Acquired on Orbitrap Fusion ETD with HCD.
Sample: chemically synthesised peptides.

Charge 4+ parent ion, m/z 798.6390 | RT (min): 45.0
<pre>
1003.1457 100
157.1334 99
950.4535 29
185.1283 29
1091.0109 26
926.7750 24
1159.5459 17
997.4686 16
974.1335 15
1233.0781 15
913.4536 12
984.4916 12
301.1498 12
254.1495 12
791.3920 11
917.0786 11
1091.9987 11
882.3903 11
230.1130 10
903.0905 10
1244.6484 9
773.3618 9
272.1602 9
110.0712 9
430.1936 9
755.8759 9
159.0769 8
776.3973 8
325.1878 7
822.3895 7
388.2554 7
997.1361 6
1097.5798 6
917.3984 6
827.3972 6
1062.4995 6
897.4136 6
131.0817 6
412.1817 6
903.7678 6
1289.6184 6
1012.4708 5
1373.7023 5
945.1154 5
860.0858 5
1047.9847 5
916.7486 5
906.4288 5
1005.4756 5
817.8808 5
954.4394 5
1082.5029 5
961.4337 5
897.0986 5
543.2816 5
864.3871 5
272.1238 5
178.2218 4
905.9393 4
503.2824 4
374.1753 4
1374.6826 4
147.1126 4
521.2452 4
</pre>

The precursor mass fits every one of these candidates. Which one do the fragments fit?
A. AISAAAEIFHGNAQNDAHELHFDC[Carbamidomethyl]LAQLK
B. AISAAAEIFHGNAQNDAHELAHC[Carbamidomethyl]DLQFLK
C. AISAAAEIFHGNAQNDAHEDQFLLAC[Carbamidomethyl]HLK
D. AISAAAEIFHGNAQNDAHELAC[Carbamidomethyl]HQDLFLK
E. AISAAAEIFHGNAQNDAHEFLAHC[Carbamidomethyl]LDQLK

Best fit: E

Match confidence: 99%
Ion assignments:
y27^3+ 1003.1457
a2 157.1334
y25^3+ 950.4535
b2 185.1283
y19^2+ 1091.0109
y24^3+ 926.7750
y20^2+ 1159.5459
y26^3+ 974.1335
y21^2+ 1233.0781
y7 913.4536
y8 984.4916
internal-SAAA 301.1498
b3-18 254.1495
y13^2+ 791.3920
internal-SAA 230.1130
y23^3+ 903.0905
y10 1244.6484
y20^3+ 773.3618
b3 272.1602
imm. H 110.0712
y12^2+ 755.8759
internal-SA 159.0769
y6 776.3973
b4-18 325.1878
y21^3+ 822.3895
y3 388.2554
y9 1097.5798
y18^2+ 1062.4995
y15-17^2+ 897.4136
internal-SA-28 131.0817
y22^2+ 1289.6184
y11 1373.7023
y22^3+ 860.0858
b20^2+ 1047.9847
y15^2+ iso1 906.4288
y17^2+ 1005.4756
y19-17^2+ 1082.5029
b25^3+ 897.0986
internal-AAE 272.1238
y15^2+ 905.9393
y4 503.2824
y1 147.1126